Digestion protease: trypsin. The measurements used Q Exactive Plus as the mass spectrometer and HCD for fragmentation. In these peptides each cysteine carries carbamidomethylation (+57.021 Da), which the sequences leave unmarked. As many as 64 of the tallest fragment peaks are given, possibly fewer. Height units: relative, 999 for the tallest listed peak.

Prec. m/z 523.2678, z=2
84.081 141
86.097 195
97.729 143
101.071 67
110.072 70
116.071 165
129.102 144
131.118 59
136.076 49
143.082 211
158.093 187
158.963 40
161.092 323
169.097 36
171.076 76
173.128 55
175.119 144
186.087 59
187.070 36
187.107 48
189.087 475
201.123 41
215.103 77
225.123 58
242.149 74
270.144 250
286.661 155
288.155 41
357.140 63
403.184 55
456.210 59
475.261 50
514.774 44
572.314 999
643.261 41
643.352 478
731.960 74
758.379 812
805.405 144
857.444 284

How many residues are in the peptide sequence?
11 amino acid residues.

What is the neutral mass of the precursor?
Mass (neutral) 1044.521 Da, computed as (m/z − 1.00728) × 2.

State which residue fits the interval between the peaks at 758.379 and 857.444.
For a gap of 99.065, the match is valine (V), with residue mass 99.068.

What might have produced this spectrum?
- STVDAPTAAGR: 99%

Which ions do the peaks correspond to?
mz,ion
572.31,y6
758.38,y8
643.35,y7
189.09,b2
161.09,a2
857.44,y9
270.14,b3-H2O
143.08,internal-AA
158.09,y1-NH3
286.66,y6++
175.12,y1
215.10,internal-VD
171.08,b2-H2O
456.21,b5-H2O
173.13,internal-TV-CO
403.18,b4
475.26,y5
187.11,internal-VD-CO
288.16,b3
201.12,internal-TV
169.10,internal-AP
187.07,internal-DA

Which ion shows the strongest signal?
m/z 572.314 is assigned as y6, that is, the last 6 residues (PTAAGR), charge 1+.

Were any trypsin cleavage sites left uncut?
It has none.